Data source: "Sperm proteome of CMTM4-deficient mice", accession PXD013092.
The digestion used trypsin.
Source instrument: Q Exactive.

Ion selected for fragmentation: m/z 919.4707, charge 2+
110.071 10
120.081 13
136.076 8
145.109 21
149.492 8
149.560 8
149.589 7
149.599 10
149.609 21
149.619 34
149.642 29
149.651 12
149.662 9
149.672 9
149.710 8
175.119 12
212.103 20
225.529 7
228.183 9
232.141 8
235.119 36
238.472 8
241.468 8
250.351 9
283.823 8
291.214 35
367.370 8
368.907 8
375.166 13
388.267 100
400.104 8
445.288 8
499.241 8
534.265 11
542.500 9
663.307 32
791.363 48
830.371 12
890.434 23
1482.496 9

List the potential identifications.
#1 [+144.1021]-SSSQEQVPNYWPK[+144.1021] (99%)

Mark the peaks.
mz,ion
136.08,immonium Y
145.11,whole tag
212.10,internal PN
232.14,b1
291.21,y1
375.17,internal PNY
388.27,y2
534.27,b4
663.31,b5
791.36,b6
890.43,b7

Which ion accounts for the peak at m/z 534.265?
At m/z 534.265: b4, corresponding to the first 4 residues (SSSQ), charge 1+.

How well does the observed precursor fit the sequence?
Against the calculated m/z of 919.4698, the error is +1.0 ppm.